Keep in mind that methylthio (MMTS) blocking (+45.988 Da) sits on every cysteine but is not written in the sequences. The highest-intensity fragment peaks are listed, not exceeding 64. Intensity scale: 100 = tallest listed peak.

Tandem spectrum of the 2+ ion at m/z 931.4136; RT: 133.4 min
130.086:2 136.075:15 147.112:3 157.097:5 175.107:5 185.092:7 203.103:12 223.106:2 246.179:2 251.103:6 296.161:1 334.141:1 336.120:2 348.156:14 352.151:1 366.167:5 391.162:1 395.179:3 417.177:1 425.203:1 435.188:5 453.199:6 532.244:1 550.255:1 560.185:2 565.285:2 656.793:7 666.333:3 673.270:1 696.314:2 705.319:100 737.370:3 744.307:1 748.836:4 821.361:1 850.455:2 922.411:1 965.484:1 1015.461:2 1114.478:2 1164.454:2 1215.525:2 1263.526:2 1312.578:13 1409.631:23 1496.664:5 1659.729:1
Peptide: TTYSPPTCDIATGLCVK - high
Modified residues: only the fixed ones
Error: -0.2 ppm
Bonds covered: 14 of 16
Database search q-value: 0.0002
Source protein: Venom allergen/ancylostoma secreted protein-like 1 isoform 3 (G4XWW5)
Position in protein: 217-233
Cleavage: one end was not made by the enzyme
Stretches of unproven order: G13-L14
Fragment ions:
y1	147.112
y2	246.179
y3	395.179
y5	565.285
y6	666.333
y7	737.370
y8	850.455
y9	965.484
y10	1114.478
y11	1215.525
y12	1312.578
y12^2	656.793
y13	1409.631
y13^2	705.319
y14	1496.664
y14^2	748.836
y15	1659.729
b2	203.103
b3	366.167
b4	453.199
b5	550.255
y1-17	130.086
y13-18^2	696.314
y15-18^2	821.361
b2-18	185.092
b3-18	348.156
b4-18	435.188
b5-18	532.244
a2	175.107
a4	425.203
prec-18^2	922.411
internal YS	251.103
internal PPT	296.161
internal TYS-18	334.141
internal TYS	352.151
internal PPTCD	560.185
internal PPTCDI	673.270
imm Y	136.075

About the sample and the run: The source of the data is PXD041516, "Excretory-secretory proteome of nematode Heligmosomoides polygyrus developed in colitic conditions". The analysed material came from Heligmosomoides polygyrus bakeri. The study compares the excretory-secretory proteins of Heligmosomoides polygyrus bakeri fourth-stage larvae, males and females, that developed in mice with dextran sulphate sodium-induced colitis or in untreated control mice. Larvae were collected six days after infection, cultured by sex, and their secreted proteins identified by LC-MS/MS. Experimental condition: material: excretory-secretory products; time: L4 stage (6 days post infection). The protease used was trypsin. Instrument | LTQ Orbitrap Elite.